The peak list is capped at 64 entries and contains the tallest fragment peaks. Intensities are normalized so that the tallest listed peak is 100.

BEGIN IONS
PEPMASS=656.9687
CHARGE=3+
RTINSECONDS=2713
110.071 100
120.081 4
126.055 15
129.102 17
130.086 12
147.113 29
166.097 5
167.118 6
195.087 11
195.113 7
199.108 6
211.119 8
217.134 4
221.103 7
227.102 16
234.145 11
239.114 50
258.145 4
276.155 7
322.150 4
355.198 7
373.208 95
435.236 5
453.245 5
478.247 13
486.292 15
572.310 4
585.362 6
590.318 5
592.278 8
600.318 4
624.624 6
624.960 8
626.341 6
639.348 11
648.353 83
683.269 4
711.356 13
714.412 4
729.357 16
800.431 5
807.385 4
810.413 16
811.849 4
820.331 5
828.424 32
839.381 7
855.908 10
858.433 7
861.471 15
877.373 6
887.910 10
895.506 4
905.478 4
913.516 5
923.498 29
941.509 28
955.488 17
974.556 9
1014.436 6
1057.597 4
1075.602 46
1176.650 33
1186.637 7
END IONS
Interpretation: PPPPM(ox)EPDHPFYSNISK [moderate]; or PPPP(ox)MEPDHPFYSNISK [very weak]; or PPPPMEP(ox)DHPFYSNISK [very weak]
The fragments leave the site open.
Measured neutral mass: 1967.884 Da
Peaks accounted for (best match):
  110.071 imm. H
  147.113 y1
  129.102 y1-H2O
  955.488 y8
  478.247 y8++
  130.086 y1-NH3
  234.145 y2
  887.910 y15++
  855.908 y15-CH4SO++
  624.960 y16+++ isotope
  592.278 y15+++
  195.113 b2
  858.433 y7
  839.381 y14++
  624.624 y16+++
  1014.436 b9
  167.118 a2
  877.373 b8
  811.849 b14++
  683.269 internal PPM(ox)EPD
  807.385 y14-CH4SO++
  120.081 imm. F

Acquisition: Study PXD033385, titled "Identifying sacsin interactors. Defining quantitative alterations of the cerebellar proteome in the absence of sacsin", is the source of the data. The study's record names Homo sapiens and Mus musculus. The digestion used trypsin. Precursors were fragmented using HCD.